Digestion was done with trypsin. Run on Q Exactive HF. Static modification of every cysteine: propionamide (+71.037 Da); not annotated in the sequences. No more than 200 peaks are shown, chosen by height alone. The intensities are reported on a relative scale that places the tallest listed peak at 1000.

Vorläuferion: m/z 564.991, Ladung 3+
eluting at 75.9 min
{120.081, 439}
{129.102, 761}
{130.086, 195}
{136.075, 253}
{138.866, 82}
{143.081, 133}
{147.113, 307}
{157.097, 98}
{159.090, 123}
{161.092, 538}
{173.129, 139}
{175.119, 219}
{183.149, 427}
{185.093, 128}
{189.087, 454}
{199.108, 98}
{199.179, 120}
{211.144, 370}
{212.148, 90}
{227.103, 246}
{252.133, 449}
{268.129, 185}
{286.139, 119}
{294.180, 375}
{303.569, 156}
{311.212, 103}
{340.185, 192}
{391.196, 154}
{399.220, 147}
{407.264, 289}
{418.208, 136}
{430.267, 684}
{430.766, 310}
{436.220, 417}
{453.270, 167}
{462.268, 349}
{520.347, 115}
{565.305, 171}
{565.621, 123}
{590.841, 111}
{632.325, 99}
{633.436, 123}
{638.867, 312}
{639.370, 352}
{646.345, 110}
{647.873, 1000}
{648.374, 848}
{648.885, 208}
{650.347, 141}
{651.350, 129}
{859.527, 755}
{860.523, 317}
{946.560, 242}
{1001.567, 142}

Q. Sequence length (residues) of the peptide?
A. It contains 16 residues.

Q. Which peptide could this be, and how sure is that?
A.
  TSPLPPGPSPEIIIFK, 0.99

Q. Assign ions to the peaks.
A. 147.113: y1; 294.180: y2; 407.264: y3; 520.347: y4; 633.436: y5; 859.527: y7; 430.267: y7++; 946.560: y8; 647.873: y12++; 189.087: b2; 286.139: b3; 399.220: b4; 650.347: b7; 129.102: y1-H2O; 130.086: y1-NH3; 638.867: y12-H2O++; 268.129: b3-H2O; 161.092: a2; 157.097: internal-SP-CO; 183.149: internal-PL-CO; 185.093: internal-SP; 199.108: internal-PE-CO; 211.144: internal-PL; 227.103: internal-PE; 252.133: internal-PPG; 340.185: internal-PEI; 436.220: internal-PPGPS; 453.270: internal-PEII; 462.268: internal-PLPPG; 120.081: immonium F; 212.148: internal-PL 13C; 430.766: y7++ 13C; 639.370: y12-H2O++ 13C; 648.374: y12++ 13C; 860.523: y7 13C